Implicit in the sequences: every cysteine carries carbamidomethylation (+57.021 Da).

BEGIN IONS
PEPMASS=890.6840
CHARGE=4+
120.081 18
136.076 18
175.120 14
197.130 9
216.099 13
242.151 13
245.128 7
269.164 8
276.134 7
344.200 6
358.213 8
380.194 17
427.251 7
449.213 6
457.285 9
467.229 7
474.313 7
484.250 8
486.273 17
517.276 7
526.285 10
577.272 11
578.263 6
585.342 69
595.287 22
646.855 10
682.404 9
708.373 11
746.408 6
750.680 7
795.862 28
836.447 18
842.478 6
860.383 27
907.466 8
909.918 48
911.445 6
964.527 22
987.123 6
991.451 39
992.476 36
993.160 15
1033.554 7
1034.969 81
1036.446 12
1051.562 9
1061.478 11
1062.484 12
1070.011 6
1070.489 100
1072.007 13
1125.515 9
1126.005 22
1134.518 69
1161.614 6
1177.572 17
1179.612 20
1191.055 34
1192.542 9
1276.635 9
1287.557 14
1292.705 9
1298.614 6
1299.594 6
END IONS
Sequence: VPFLQPPGQSQLQASYVEFRPSQGCSP[Oxidation]GYYR
Reliability: low, 55%
Next best: PVFLQPPGQSQLQASYVEFRPSQGCSP[Oxidation]GYYR (very low, 5%); something unlisted (low, 40%)
Precursor neutral mass: 3558.707 Da
Interpreted peaks (top candidate):
y1: 175.120
y11: 1287.557
y13++: 795.862
y14++: 860.383
y15++: 909.918
y16++: 991.451
y17++: 1034.969
y18++: 1070.489
y19++: 1134.518
y20++: 1191.055
y22++: 1298.614
y26+++: 992.476
b2: 197.130
b3: 344.200
b4: 457.285
b5: 585.342
b6: 682.404
b9: 964.527
b10: 1051.562
b11: 1179.612
b12: 1292.705
y18-H2O++: 1061.478
y19-H2O++: 1125.515
y19-NH3++: 1126.005
b10-H2O: 1033.554
b11-H2O: 1161.614
int QS: 216.099
int LQ: 242.151
int PF: 245.128
int PFL: 358.213
int QPPG: 380.194
int PPGQS: 467.229
int PFLQ: 486.273
int PPGQSQ: 595.287
imm. F: 120.081
imm. Y: 136.076

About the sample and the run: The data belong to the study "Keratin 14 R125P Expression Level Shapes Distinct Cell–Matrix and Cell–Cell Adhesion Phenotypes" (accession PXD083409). Species: Homo sapiens. Sample conditions: material: integrin adhesion complexes from keratinocytes; time: 72 h culture; extract: DTBP-crosslinked integrin adhesion complex isolation, in-gel trypsin digestion. The protein sample was treated with trypsin for digestion. What were the spectra measured on? Q Exactive HF.